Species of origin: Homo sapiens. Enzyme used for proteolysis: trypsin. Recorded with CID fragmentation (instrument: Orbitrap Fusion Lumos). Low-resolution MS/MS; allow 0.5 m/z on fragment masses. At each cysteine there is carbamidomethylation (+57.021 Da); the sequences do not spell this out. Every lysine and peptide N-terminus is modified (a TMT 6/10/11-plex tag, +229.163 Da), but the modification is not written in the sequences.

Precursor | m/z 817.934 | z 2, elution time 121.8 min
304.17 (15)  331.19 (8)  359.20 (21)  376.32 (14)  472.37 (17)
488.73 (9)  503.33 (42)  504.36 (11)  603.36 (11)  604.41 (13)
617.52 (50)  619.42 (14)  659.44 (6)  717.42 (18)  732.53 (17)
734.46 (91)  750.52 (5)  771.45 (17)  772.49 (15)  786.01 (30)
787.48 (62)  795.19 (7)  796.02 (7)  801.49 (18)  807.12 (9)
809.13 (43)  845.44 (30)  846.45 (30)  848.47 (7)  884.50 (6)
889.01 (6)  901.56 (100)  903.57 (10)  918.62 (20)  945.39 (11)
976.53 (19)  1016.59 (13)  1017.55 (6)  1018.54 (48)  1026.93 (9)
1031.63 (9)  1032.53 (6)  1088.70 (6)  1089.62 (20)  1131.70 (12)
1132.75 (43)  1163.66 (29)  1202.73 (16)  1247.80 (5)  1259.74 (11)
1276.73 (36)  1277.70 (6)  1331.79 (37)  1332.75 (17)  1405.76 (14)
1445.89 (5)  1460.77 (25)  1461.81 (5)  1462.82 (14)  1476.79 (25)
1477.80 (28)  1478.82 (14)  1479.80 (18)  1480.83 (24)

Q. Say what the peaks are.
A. 304.17 (y2), 659.44 (y5), 787.48 (y6), 901.56 (y7), 1016.59 (y8), 1163.66 (y9), 1276.73 (y10), 359.20 (b1), 472.37 (b2), 619.42 (b3), 734.46 (b4), 848.47 (b5), 976.53 (b6), 1089.62 (b7), 1202.73 (b8), 1331.79 (b9), 1460.77 (b10), 884.50 (y7-NH3), 1259.74 (y10-NH3), 717.42 (b4-NH3), 331.19 (a1), 809.13 (p-H2O²⁺), 1017.55 (y8 13C), 1277.70 (y10 13C), 1332.75 (b9 13C), 1461.81 (b10 13C)

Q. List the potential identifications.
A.
#1 EIFDNQLLEER - near certain

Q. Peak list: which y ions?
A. y2, y5, y6, y7, y8, y9 and y10.

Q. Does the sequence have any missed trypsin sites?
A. No missed sites.

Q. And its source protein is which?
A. PWWP domain-containing DNA repair factor 3A (PWWP3A, Q2TAK8), residues 695 to 705.